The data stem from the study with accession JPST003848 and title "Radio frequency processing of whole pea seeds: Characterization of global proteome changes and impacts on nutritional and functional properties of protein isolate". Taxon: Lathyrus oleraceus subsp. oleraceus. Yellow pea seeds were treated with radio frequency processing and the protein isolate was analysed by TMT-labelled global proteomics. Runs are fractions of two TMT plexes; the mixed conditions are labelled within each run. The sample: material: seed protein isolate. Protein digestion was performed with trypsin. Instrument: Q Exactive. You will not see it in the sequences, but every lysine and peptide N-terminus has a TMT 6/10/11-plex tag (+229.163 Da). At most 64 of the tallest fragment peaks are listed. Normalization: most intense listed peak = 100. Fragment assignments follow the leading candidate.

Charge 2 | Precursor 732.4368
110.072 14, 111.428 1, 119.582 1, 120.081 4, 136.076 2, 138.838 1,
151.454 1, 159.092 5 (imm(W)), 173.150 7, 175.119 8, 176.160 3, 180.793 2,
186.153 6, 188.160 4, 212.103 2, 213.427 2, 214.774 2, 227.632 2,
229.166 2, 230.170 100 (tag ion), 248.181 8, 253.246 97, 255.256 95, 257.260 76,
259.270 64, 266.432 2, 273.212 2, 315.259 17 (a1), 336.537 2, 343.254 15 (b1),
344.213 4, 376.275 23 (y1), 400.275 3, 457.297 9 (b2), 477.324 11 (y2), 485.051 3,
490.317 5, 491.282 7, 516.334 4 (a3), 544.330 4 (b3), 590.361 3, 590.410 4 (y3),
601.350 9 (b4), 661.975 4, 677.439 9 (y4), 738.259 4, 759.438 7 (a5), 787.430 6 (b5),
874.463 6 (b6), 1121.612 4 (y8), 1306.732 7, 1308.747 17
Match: INSGWSITK
Certainty: 0.99
Modified residues: only the fixed ones
Molecular formula: C61[13C]8H112N14[15N]2O18
Calculated monoisotopic mass: 1462.8550 Da
Precursor mass error: +2.8 ppm
Share of listed intensity explained: 33%
Source protein: FAS1 domain-containing protein (KIW84_020073, A0A9D4Y829)
Residues: 162-170
Protein's organism: Pisum sativum
Measured neutral mass: 1462.859 Da
Order taken from the database: none